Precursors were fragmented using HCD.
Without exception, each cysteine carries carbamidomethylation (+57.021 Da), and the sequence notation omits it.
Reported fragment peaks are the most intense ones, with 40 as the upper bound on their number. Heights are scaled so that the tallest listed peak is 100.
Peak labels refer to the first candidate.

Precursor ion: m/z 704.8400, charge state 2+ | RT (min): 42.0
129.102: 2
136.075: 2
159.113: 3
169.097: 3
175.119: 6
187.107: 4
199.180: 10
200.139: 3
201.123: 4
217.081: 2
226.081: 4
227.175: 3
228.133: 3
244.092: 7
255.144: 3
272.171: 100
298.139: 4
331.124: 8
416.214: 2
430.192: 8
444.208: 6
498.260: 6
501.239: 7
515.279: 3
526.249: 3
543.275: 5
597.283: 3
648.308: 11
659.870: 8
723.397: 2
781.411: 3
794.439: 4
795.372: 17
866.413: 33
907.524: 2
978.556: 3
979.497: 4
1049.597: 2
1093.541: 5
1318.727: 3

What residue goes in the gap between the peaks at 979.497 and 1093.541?
Measured gap 114.044 versus residue mass 114.043: a match to asparagine (N).

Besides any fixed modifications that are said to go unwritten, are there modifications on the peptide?
No reportable modification.

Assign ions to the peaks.
175.12 [y1+ +R] | 272.17 [y2+ +P] | 501.24 [y5+ +GGD] | 648.31 [y6+ +F] | 795.37 [y7+ +F] | 866.41 [y8+ +A] | 979.50 [y9+ +I] | 1093.54 [y10+ +N] | 187.11 [b2+ +VS] | 430.19 [b4+ +EN] | 543.28 [b5+ +I] | 255.14 [y2-NH3+] | 169.10 [b2-H2O+] | 298.14 [b3-H2O+] | 526.25 [b5-NH3+] | 597.28 [b6-NH3+] | 159.11 [a2+] | 515.28 [a5+] | 200.14 [internal NI-CO] | 217.08 [internal SE] | 226.08 [internal EN-H2O] | 228.13 [internal NI] | 244.09 [internal EN] | 331.12 [internal SEN] | 444.21 [internal SENI]

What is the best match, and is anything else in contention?
VSENIAFFGGDPR 0.90